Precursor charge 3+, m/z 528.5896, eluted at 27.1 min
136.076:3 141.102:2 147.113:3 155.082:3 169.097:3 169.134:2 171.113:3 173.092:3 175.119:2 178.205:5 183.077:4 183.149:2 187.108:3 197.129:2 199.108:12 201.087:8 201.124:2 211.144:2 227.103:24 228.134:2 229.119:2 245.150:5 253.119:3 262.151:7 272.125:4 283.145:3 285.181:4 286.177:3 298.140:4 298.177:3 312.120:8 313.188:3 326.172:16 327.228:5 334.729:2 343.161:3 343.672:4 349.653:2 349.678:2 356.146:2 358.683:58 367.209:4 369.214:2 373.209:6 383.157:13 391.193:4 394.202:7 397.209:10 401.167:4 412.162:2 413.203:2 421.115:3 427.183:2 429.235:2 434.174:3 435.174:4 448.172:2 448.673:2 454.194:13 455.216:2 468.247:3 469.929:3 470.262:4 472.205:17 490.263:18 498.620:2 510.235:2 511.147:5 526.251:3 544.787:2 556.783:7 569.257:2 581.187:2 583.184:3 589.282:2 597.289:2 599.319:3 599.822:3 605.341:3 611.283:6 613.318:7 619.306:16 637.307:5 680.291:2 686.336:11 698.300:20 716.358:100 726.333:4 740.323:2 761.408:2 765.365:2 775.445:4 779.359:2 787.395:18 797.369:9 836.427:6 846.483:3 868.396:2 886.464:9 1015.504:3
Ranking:
- EAEAAPEVAPEVESR	99%
Modifications: none
Elemental formula: C66H106N18O27
Calculated mass: 1582.7475 Da
Intensity explained: 69%
Cleavages seen: 12 of 14
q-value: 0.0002
Precursor neutral mass: 1582.747 Da
Order not fixed by the main ion series: E1-A2, E3-A4
Peak labels:
y1 +R	175.119
y2 +S	262.151
y3 +E	391.193
y4 +V	490.263
y5 +E	619.306
y6 +P	716.358
y6++	358.683
y7 +A	787.395
y7++	394.202
y8 +V	886.464
y9 +E	1015.504
y10++ +P	556.783
b2 +EA	201.087
b4 +EA	401.167
b5 +A	472.205
b6 +P	569.257
b7 +E	698.300
b8 +V	797.369
y6-H2O++	349.678
b2-H2O	183.077
b3-H2O	312.120
b4-H2O	383.157
b5-H2O	454.194
b7-H2O	680.291
b8-H2O	779.359
a2	173.092
int. AP-CO	141.102
int. AP	169.097
int. VA	171.113
int. PE-CO	199.108
int. EV-CO	201.124
int. PE	227.103
int. EV	229.119
int. AEA	272.125
int. APE	298.140
int. PEV	326.172
int. AEAA	343.161
int. APEV	397.209
int. PEVE	455.216

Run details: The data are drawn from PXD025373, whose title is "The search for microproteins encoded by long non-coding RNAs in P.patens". Organism: Physcomitrium patens. The sample: material: gametophore; extract: endogenous peptides. Protease: none. Run on Q Exactive HF, fragmented with HCD.